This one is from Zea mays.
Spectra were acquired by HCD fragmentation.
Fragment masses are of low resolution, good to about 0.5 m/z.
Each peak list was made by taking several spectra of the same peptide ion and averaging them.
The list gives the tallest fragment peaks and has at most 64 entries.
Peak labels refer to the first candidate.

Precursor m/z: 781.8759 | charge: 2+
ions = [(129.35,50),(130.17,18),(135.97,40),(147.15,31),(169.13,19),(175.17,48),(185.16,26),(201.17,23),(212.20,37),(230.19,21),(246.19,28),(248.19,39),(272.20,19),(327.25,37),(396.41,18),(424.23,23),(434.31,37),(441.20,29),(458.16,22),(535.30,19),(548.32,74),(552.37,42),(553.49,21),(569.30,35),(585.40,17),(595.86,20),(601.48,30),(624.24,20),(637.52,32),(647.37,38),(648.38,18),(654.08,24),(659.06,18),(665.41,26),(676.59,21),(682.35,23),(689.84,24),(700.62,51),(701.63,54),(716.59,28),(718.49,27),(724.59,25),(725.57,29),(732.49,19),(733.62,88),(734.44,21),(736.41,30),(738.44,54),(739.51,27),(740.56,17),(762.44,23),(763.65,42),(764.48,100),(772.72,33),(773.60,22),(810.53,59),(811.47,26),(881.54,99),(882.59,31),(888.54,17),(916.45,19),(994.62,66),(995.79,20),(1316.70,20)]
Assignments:
| m/z | ion |
|---|---|
| 135.97 | imm Y |
| 147.15 | y(1) |
| 212.20 | b(2) |
| 230.19 | y(2)-H2O |
| 248.19 | y(2) |
| 327.25 | b(3) |
| 424.23 | b(4)-NH3 |
| 434.31 | y(4) |
| 441.20 | b(4) |
| 548.32 | y(5) |
| 552.37 | b(5)-NH3 |
| 569.30 | b(5) |
| 647.37 | y(6) |
| 648.38 | y(6) iso1 |
| 665.41 | b(6)-NH3 |
| 676.59 | y(12)(2+) |
| 682.35 | b(6) |
| 724.59 | y(13)-H2O(2+) |
| 733.62 | y(13)(2+) |
| 736.41 | b(7)-NH3 |
| 772.72 | precursor-H2O(2+) |
| 810.53 | y(7) |
| 811.47 | y(7) iso1 |
| 881.54 | y(8) |
| 882.59 | y(8) iso1 |
| 888.54 | a(8) |
| 916.45 | b(8) |
| 994.62 | y(9) |
| 995.79 | y(9) iso1 |
Proposed peptide: PNDNQLAYVNGETK
Confidence: 99%
Molecular formula: C66H103N19O25
Calculated mass: 1561.7372 Da
Explained intensity: 51%